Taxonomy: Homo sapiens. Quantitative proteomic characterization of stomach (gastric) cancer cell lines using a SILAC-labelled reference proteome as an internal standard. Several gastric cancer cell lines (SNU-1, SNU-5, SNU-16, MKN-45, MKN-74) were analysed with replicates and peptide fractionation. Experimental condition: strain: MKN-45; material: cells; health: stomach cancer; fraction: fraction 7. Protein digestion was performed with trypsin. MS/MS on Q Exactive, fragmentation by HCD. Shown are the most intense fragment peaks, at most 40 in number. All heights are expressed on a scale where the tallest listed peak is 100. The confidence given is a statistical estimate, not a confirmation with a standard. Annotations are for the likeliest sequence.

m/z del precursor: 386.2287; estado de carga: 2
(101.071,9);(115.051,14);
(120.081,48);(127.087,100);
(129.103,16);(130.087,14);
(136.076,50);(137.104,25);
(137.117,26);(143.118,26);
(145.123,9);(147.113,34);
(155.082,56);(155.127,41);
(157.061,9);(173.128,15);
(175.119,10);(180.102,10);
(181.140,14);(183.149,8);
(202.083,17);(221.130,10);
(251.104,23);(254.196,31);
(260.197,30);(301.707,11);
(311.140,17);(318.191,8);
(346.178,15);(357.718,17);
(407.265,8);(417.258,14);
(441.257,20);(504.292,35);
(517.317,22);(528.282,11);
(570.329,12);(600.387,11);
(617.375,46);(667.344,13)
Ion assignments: 127.087 is a2; 136.076 is immonium Y; 137.117 is y1-18; 155.082 is b2; 155.127 is y1; 251.104 is SY internal; 254.196 is y2; 357.718 is y6(2+); 417.258 is y3; 504.292 is y4; 617.375 is y5
Peptide candidates:
1. GPLSYVK[+8.0142] (prob. 99%)
PTMs: a heavy SILAC label on K7; Calculated mass: 770.4418 Da; Precursor mass error: +1.4 ppm; Cleavages seen: 6 of 6; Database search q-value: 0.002; Protein match: Lathosterol oxidase (SC5D, O75845); Protein's organism: Homo sapiens; Neutral mass: 770.443 Da; Order not shown by the fragments: none